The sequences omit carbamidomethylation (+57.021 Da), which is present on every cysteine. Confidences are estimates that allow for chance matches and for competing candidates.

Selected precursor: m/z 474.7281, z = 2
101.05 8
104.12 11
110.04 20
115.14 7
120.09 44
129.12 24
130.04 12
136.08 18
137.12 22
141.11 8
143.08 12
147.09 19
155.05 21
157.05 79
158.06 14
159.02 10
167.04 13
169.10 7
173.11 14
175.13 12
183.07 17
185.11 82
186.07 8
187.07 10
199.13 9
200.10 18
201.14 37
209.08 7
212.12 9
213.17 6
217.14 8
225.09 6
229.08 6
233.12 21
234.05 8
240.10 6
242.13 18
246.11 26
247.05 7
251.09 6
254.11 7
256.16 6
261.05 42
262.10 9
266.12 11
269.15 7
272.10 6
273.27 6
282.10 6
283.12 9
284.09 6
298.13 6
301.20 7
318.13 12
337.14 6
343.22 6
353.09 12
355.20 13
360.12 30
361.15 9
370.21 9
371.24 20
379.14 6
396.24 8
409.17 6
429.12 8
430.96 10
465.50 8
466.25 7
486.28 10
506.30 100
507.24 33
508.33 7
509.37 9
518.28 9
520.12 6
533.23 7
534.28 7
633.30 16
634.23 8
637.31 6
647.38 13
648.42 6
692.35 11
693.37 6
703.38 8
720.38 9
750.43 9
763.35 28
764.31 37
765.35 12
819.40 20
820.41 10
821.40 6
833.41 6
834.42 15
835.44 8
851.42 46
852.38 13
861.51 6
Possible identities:
  PSMFDVSR(+10.01) (0.99)
Mods: a heavy SILAC label on R8
Molecular formula: C34[13C]6H63N7[15N]4O13S
Calculated mass: 947.4410 Da
Mass error: +0.7 ppm
Explained intensity: 28%
Cleavages seen: 6 of 7
Protein match: Heat shock protein 75 kDa, mitochondrial (TRAP1, Q12931)
Taxon: Homo sapiens
Fragment assignments: {"104.12": "Imm-M", "120.09": "Imm-F", "157.05": "a2", "167.04": "b2-H2O", "185.11": "y1 or b2", "254.11": "y2-H2O", "272.10": "y2", "298.13": "b3-H2O", "371.24": "y3", "486.28": "y4", "633.30": "y5", "634.23": "y5 isotope", "764.31": "y6", "765.35": "y6 isotope", "833.41": "y7-H2O", "851.42": "y7", "852.38": "y7 isotope"}

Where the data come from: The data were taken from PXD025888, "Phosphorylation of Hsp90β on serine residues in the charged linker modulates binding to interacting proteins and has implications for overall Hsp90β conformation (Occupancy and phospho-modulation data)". Sample source (organism): Homo sapiens. The spectra were recorded on Orbitrap Fusion. Fragment masses are of low resolution, good to about 0.5 m/z.